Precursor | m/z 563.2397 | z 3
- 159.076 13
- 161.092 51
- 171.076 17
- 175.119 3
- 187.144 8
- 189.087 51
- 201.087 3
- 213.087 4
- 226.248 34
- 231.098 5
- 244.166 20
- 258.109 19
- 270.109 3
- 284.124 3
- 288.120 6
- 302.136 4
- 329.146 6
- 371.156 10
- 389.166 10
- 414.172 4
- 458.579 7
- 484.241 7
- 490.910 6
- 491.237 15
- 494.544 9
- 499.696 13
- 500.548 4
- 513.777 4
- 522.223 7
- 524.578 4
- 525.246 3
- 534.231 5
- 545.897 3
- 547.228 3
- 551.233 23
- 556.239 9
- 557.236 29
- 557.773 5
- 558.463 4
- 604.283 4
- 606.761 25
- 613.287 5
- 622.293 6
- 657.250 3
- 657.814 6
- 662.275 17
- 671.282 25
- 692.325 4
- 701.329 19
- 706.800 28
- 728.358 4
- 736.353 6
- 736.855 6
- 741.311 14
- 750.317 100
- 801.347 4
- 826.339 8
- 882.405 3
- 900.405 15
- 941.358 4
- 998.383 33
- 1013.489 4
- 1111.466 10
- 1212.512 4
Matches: {"STSAETIGDGDKDS(ph)PK": "very strong, 99%"}
Mods: phosphorylation on S14; Monoisotopic mass: 1686.6986 Da; Intensity explained: 76%; Backbone bonds with an ion: 10 of 15; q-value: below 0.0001; Precursor neutral mass: 1686.697 Da; Order not shown by the fragments: G10-S14, P15-K16
Ions assigned:
- int. SA, 159.076
- a(2), 161.092
- b(2)-H2O, 171.076
- b(2), 189.087
- int. AE, 201.087
- int. ET-H2O, 213.087
- int. ET, 231.098
- y(2), 244.166
- b(3)-H2O, 258.109
- int. SAE-H2O, 270.109
- int. AET-H2O, 284.124
- int. SAE, 288.120
- int. AET, 302.136
- b(4)-H2O, 329.146
- int. TSAE, 389.166
- y(9)²⁺, 499.696
- y(14)³⁺, 500.548
- y(15)³⁺, 534.231
- y(10)-H2O²⁺, 547.228
- y(10)²⁺, 556.239
- precursor-H2O³⁺, 557.236
- y(11)-H3PO4²⁺, 557.773
- y(11)²⁺, 606.761
- y(12)-H3PO4²⁺, 622.293
- y(13)-H3PO4²⁺, 657.814
- y(12)-H2O²⁺, 662.275
- y(12)²⁺, 671.282
- y(14)-H3PO4²⁺, 701.329
- y(13)²⁺, 706.800
- y(7)-H3PO4, 728.358
- y(14)-H2O²⁺, 741.311
- y(14)²⁺, 750.317
- y(7), 826.339
- y(9)-H3PO4, 900.405
- y(8), 941.358
- y(9), 998.383
- y(10)-H3PO4, 1013.489
- y(10), 1111.466
- y(11), 1212.512

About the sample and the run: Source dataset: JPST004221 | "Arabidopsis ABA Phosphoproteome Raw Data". Sample source (organism): Arabidopsis thaliana. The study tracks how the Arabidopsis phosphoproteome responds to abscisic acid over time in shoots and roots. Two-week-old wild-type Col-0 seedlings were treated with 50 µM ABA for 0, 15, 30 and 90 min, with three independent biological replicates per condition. Sample details: strain: Col-0; genotype: wild type; material: shoot; treatment: abscisic acid (ABA); dose: 50 µM; time: 90 min; extract: phosphopeptide enrichment (HAMMOC). For digestion, trypsin was used. MS2 spectra: HCD, acquired on Q Exactive.